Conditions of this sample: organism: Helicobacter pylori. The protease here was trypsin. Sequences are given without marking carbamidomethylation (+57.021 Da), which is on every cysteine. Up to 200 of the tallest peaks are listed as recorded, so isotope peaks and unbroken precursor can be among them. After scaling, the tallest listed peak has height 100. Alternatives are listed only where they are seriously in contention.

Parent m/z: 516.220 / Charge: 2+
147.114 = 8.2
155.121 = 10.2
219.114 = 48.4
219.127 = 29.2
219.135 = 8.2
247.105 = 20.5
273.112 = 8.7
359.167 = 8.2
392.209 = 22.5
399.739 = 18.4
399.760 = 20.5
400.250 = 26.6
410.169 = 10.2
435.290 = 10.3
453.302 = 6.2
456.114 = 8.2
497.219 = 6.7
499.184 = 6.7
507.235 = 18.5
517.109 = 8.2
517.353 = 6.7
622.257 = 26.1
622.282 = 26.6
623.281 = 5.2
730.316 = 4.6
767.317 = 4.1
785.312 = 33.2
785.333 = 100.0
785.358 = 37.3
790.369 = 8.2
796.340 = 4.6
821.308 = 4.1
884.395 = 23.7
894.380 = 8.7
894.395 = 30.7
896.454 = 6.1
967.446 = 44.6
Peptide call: M(ox)VYDDTSGK
Posterior probability: 99%
Could also be: none
Mods: oxidation on M1; Calculated mass: 1030.4277 Da; Bonds covered: 6 of 8; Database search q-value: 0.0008; Order not shown by the fragments: T6-G8
Fragment annotation: 147.11: y1 | 392.21: y4 | 507.24: y5 | 622.26: y6 | 785.33: y7 | 884.40: y8 | 247.11: b2 | 410.17: b3 | 767.32: y7-18 | 219.11: a2